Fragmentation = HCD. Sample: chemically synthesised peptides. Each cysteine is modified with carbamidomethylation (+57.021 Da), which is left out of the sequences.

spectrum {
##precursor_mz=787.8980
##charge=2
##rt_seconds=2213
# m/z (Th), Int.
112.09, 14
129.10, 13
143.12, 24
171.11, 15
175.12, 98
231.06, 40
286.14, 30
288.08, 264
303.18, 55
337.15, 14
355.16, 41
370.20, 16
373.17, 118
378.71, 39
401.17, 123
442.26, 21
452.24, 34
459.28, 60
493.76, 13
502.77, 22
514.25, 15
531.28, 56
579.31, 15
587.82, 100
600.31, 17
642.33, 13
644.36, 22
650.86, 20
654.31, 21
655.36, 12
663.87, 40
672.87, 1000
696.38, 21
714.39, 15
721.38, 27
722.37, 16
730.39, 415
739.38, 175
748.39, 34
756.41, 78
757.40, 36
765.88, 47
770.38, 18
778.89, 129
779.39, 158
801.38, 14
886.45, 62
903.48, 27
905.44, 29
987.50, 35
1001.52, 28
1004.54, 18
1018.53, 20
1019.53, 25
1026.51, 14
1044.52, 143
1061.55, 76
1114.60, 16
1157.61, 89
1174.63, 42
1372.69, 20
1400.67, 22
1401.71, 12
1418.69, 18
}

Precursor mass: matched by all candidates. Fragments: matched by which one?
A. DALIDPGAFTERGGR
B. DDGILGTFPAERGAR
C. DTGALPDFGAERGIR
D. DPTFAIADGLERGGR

Final answer: B, DDGILGTFPAERGAR. Matches (b and y ions) = 3 for A, 21 for B, 3 for C and 4 for D.

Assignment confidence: confident
Fragment matches: {"y13 2+": 672.87, "y14 2+": 730.39, "b3": 288.08, "y7-NH3": 739.38, "precursor-NH3 2+": 779.39, "y10-NH3": 1044.52, "precursor-H2O 2+": 778.89, "b4": 401.17, "a4": 373.17, "y11 2+": 587.82, "y1": 175.12, "y11-NH3": 1157.61, "y7": 756.41, "y10": 1061.55, "y8-NH3": 886.45, "y4": 459.28, "y10 2+": 531.28, "y3": 303.18, "y11": 1174.63, "y13-H2O 2+": 663.87, "b2": 231.06, "y7 2+": 378.71, "y9-NH3": 987.50, "y8 2+": 452.24, "internal DGI": 286.14, "y14-H2O 2+": 721.38, "y8": 903.48, "internal GI-CO": 143.12, "y9 2+": 502.77, "y12 2+": 644.36, "b14": 1400.67, "b7-H2O": 654.31, "y4-NH3": 442.26, "a14": 1372.69, "y9": 1004.54, "y7-NH3 2+": 370.20, "b5": 514.25, "internal GI": 171.11, "y11-NH3 2+": 579.31, "imm(R-NH3)": 112.09, "b8-H2O": 801.38, "y6-NH3": 642.33, "y9-H2O 2+": 493.76}